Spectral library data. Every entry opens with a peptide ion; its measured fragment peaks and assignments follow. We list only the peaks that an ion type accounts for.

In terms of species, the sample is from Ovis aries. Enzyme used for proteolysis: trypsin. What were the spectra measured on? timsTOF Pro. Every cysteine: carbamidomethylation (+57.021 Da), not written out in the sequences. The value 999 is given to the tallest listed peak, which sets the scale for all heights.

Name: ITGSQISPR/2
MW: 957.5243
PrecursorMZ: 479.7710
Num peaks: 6
359.203 89 y3+
472.292 308 y4+
583.318 131 b6-NH3+
600.347 173 b6+
744.405 999 y7+
845.449 423 y8+
Certainty: 95%

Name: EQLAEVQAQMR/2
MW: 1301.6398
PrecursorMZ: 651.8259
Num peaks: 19
229.120 40 internal-EV
240.096 137 b2-H2O+
314.169 237 internal-LAE
317.163 83 y5++
353.182 462 b3-H2O+
417.191 37 y3-NH3+
424.222 311 b4-H2O+
425.202 254 b4-NH3+
434.217 143 y3+
505.252 348 y4+
578.794 183 y10-NH3++
616.282 171 y5-NH3+
633.311 511 y5+
642.821 185 prec-H2O++
670.341 74 b6+
732.382 762 y6+
861.425 494 y7+
932.460 999 y8+
1045.544 711 y9+
Certainty: 99%

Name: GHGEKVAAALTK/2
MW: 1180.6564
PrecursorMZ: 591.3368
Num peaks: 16
230.151 235 y2-H2O+
353.155 205 a4+
361.245 999 y3+
381.152 470 b4+
411.217 265 b9++
467.757 825 b10++
494.303 181 y10++
503.327 259 y5+
562.824 325 y11++
582.335 361 prec-H2O++
582.825 241 prec-NH3++
679.349 403 b7+
793.436 578 a9+
821.438 289 b9+
987.584 343 y10+
1017.530 319 b11-H2O+
Certainty: 98%